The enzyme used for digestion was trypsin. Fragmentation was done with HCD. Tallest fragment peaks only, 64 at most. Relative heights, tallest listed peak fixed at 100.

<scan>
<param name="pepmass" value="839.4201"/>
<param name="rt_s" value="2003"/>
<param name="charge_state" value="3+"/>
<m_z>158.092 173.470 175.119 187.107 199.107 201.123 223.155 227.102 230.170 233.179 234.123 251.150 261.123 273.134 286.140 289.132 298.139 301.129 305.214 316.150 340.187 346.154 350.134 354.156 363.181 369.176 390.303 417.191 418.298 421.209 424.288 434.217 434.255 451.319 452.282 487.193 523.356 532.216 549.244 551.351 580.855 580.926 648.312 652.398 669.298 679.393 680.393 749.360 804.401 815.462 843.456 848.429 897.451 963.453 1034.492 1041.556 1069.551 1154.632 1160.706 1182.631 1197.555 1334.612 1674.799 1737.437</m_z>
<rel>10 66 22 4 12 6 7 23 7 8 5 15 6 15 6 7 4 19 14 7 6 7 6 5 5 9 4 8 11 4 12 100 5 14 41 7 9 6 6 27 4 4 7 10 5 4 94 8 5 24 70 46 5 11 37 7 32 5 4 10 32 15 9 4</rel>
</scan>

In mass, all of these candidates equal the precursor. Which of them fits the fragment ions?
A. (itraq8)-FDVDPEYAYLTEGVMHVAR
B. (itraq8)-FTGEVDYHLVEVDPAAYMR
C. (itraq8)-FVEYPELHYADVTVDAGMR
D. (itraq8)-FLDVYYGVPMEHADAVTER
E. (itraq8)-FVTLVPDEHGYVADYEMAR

Selected: C, (itraq8)-FVEYPELHYADVTVDAGMR. Matched ions (b and y): 2 for A, 2 for B, 17 for C, 3 for D and 5 for E.

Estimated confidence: 0.99
Peak annotations: 434.217: y4 | 680.393: b3 | 843.456: b4 | 848.429: y8 | 452.282: b1 | 1034.492: y10 | 1069.551: b6 | 1197.555: y11 | 551.351: b2 | 815.462: a4 | 227.102: PE internal | 175.119: y1 | 301.129: HY internal | 251.150: LH internal | 1334.612: y12 | 273.134: HY-28 internal | 305.214: cleaved tag | 199.107: PE-28 internal | 424.288: a1 | 963.453: y9 | 652.398: a3 | 1182.631: b7 | 158.092: y1-17 | 523.356: a2 | 749.360: y7 | 417.191: y4-17 | 346.154: y3-17 | 223.155: LH-28 internal | 487.193: HYAD internal | 1041.556: a6 | 316.150: y6-17^2+ | 648.312: y6 | 289.132: y2-17 | 549.244: y5 | 350.134: YAD internal | 201.123: VT internal | 261.123: YP internal | 532.216: y5-17 | 286.140: ADV internal | 340.187: PEL internal | 363.181: y3 | 1154.632: a7